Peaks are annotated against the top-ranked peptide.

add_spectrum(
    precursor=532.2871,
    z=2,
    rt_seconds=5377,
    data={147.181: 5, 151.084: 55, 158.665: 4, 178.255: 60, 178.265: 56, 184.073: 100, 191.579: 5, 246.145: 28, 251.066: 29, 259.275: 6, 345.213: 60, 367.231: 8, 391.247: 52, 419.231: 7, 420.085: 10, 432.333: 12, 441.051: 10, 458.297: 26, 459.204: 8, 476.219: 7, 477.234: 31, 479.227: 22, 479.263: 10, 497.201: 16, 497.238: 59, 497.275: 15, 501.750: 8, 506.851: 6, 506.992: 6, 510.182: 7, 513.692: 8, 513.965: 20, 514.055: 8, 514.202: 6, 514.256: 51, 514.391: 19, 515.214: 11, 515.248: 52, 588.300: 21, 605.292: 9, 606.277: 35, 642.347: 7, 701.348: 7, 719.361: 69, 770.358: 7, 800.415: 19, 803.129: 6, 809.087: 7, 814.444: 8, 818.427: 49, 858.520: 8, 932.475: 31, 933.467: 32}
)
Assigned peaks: y2 = 246.145 | y3 = 345.213 | y4 = 458.297 | b4 = 477.234 | b5 = 606.277 | b6 = 719.361 | b7 = 818.427 | b8 = 932.475 | b6-H2O = 701.348 | b7-H2O = 800.415
Candidate peptides:
* ITFDEIVNI (prob. 0.80)
* SEIFEIVVQ (prob. 0.10)
* LFETDIVNI (prob. 0.05)
Observed mass: 1062.560 Da

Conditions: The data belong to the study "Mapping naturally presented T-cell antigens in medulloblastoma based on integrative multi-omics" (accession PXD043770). The biological source of the sample is Homo sapiens. Sample conditions: material: brain tumor tissue; clinical group: medulloblastoma; extract: HLA class I immunoprecipitation (W6/32). Was there a digestion step? No, the peptides were measured without protease treatment. The instrument was Orbitrap Fusion Lumos, and the fragmentation method was CID.